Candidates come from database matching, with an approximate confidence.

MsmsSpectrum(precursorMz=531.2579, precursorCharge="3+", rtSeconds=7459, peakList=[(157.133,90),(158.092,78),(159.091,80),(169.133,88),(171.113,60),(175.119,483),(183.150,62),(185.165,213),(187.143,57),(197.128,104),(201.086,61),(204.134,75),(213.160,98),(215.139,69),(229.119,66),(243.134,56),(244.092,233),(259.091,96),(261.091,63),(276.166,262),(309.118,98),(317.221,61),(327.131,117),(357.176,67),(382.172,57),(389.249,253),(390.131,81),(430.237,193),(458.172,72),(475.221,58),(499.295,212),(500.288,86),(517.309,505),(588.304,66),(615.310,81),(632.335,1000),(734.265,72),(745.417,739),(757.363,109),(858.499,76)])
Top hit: EGASMEEIIDQITR
Certainty: 99%
Mods: none
Error: -2.6 ppm
Bond coverage: 7 of 13
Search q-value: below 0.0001
Identified fragments: y1-NH3 = 158.092 | y1 = 175.119 | internal IT-CO = 187.143 | internal IT-H2O = 197.128 | internal IT = 215.139 | internal ID = 229.119 | internal EI = 243.134 | internal DQ = 244.092 | internal EE = 259.091 | internal ME = 261.091 | y2 = 276.166 | b4-H2O = 327.131 | internal IDQ = 357.176 | y3 = 389.249 | internal MEE = 390.131 | b5-H2O = 458.172 | y4-H2O = 499.295 | y4 = 517.309 | y5-NH3 = 615.310 | y5 = 632.335 | b7 = 734.265 | y6 = 745.417 | y7 = 858.499

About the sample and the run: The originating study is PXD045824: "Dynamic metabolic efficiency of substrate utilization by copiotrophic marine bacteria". The study's record names Alteromonas macleodii and Ruegeria pomeroyi DSS-3. The sample: strain: DSS-3; material: cells; medium: acetate. The digest was prepared with trypsin. The mass spectrometer used for acquisition was Orbitrap Fusion.